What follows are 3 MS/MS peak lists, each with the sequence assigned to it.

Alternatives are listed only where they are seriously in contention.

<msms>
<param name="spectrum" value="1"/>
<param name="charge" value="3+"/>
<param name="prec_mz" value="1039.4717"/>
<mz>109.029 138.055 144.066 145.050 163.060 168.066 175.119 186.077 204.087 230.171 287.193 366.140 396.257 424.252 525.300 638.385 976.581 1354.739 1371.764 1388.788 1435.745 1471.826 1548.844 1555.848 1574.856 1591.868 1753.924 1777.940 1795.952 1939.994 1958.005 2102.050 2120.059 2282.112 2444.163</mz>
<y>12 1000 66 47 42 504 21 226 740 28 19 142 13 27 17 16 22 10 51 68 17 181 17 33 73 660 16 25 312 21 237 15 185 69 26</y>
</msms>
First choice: (tmt)-GHTLTLNFTR, glycosylated (about 1728 Da of glycan, composition uncertain)
Estimated confidence: 90%
Assigned peaks: oxonium HexNAc fragment at 138.055 | oxonium HexNAc at 204.087 | Y1 at 1591.868 | oxonium HexNAc-2H2O at 168.066 | oxonium HexNAc-H2O at 186.077 | oxonium HexHexNAc at 366.140 | Y0 at 1388.788 | oxonium HexNAc fragment at 144.066 | whole tag at 230.171 | b2 at 424.252 | y1 at 175.119 | b1 at 287.193 | b3 at 525.300 | b4 at 638.385 | a2 at 396.257

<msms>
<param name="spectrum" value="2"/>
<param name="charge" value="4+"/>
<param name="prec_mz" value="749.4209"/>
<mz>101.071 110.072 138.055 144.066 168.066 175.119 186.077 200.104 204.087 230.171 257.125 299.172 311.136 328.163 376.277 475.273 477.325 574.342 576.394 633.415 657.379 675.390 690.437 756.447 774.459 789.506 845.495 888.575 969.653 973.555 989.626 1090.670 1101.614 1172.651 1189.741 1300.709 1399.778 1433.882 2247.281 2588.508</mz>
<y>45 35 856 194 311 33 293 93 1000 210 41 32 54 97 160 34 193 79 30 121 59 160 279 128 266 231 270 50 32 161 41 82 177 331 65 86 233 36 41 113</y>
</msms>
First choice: (tmt)-SGTVTVAQQAQVVTTVVGGVTK(tmt) plus O-linked sugar of composition HexNAc2 (+406.159 Da), site not determined
Estimated confidence: 90%
Assigned peaks: oxonium HexNAc at 204.087 | oxonium HexNAc fragment at 138.055 | b10 at 1172.651 | oxonium HexNAc-2H2O at 168.066 | oxonium HexNAc-H2O at 186.077 | y5 at 690.437 | b7 at 845.495 | b6 at 774.459 | b12 at 1399.778 | y6 at 789.506 | whole tag at 230.171 | oxonium HexNAc fragment at 144.066 | y2 at 477.325 | b9 at 1101.614 | b8 at 973.555 | y1 at 376.277 | b5 at 675.390 | b6-H2O at 756.447 | y4 at 633.415 | Y0 at 2588.508 | internal AQQ at 328.163 | internal AQ at 200.104 | b11 at 1300.709 | y9 at 1090.670 | b4 at 574.342 | y10 at 1189.741 | b5-H2O at 657.379 | y7 at 888.575 | imm Q at 101.071 | internal QQ at 257.125 | y8 at 989.626 | b3 at 475.273 | internal VAQ at 299.172 | y3 at 576.394

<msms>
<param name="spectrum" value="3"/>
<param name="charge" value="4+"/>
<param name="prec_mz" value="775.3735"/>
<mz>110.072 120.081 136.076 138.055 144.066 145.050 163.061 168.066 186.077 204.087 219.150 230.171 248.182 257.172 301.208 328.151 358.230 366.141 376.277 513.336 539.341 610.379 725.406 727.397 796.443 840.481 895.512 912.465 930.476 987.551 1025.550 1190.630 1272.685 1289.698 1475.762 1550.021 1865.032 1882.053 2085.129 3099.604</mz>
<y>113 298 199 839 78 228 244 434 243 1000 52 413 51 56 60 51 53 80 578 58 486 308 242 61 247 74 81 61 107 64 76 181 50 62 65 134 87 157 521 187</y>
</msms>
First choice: (tmt)-AGPN(HexNAc2Hex5)GTLFVADAYK(tmt)
Estimated confidence: 90%
Mods: a TMT 6/10/11-plex tag on the N-terminus, an N-glycan of composition HexNAc2Hex5 on N4 and a TMT 6/10/11-plex tag on K14; Theoretical neutral mass: 3097.4631 Da; Source protein: Adipocyte plasma membrane-associated protein (APMAP, Q9HDC9); Residues whose order the peaks leave open: P3-T6
Assigned peaks: oxonium HexNAc at 204.087 | oxonium HexNAc fragment at 138.055 | y1 at 376.277 | Y1 at 2085.129 | y2 at 539.341 | oxonium HexNAc-2H2O at 168.066 | whole tag at 230.171 | y3 at 610.379 | imm F at 120.081 | y5 at 796.443 | oxonium HexNAc-H2O at 186.077 | y4 at 725.406 | imm Y at 136.076 | Y0 at 1882.053 | y6 at 895.512 | oxonium HexHexNAc at 366.141 | oxonium HexNAc fragment at 144.066 | y7-NH3 at 1025.550 | b7 at 840.481 | b8 at 987.551 | b6 at 727.397 | b1 at 301.208 | b2 at 358.230 | b11 at 1272.685

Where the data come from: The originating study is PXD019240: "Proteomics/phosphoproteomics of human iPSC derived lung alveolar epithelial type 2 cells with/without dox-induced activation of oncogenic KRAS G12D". The biological material was derived from Homo sapiens. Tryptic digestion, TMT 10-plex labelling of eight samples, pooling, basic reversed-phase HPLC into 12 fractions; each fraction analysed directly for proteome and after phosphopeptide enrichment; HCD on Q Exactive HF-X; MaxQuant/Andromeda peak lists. The proteins were cleaved with trypsin. These spectra were measured on Q Exactive HF-X. Fragment peaks have been charge-reduced to 1+ wherever their charge could be determined.